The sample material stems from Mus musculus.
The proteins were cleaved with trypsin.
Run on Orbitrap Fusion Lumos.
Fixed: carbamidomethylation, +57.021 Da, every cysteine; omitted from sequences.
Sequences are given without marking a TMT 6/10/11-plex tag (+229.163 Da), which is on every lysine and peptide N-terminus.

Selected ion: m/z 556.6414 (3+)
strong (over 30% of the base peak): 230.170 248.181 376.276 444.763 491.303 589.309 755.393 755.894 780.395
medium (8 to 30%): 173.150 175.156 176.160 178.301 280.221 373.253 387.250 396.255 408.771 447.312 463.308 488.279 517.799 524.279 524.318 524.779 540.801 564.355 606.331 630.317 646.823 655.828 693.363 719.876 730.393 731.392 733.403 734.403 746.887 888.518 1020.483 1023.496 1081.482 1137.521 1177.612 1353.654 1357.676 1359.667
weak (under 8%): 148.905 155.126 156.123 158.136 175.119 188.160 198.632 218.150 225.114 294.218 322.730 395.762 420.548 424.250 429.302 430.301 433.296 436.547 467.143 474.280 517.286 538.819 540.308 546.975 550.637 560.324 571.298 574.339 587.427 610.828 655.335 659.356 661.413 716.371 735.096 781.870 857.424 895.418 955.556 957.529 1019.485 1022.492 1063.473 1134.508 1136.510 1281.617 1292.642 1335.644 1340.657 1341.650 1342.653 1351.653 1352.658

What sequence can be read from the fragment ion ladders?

Precursor m/z 556.6414 at 3+ works out to 1666.902 Da neutral mass.

y series from the C-terminal end, starting value H2O + H+ (19.018):
y1 376.276: +357.258 = K(+229.16)
y2 491.303: +115.027 = D
y3 606.331: +115.028 = D
y4 693.363: +87.032 = S
y5 780.395: +87.032 = S
y6 895.418: +115.023 = D
y ion 1081.482: +186.064 = a gap (could be W, or A + D, or E + G, in either order)
MH+ minus the last y ion: 586.43 = K(+229.16) with the terminal +229.16

b ions, from the N-terminus, starting at a proton (1.007):
b1 587.427: +586.420 = K(+229.16) with the terminal +229.16
b ion 888.518: +301.091 = a gap (could be D + W, in either order)
b ion 1177.612: +289.094 = residues not identified by this step
b ion 1292.642: +115.030 = D
How far from the last b ion to MH+ minus water? 357.26 = K(+229.16)

Result: K<gap 186.064>DSSDDK, incomplete where a mass is shown.

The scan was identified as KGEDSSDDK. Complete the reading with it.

186.064 = GE (calculated 186.064)
The peptide's calculated mass is 1666.898 Da.

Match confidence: firm
Ions assigned:
m/z 230.170: intact tag
m/z 294.218: b1^2
m/z 322.730: b2^2
m/z 376.276: y1
m/z 387.250: b3^2
m/z 444.763: b4^2
m/z 474.280: y2-NH3
m/z 488.279: b5^2
m/z 491.303: y2
m/z 550.637: p-H2O^3
m/z 587.427: b1
m/z 589.309: b7^2
m/z 606.331: y3
m/z 646.823: b8^2
m/z 693.363: y4
m/z 780.395: y5
m/z 888.518: b4
m/z 895.418: y6
m/z 1063.473: y8-H2O
m/z 1081.482: y8
m/z 1177.612: b7
m/z 1292.642: b8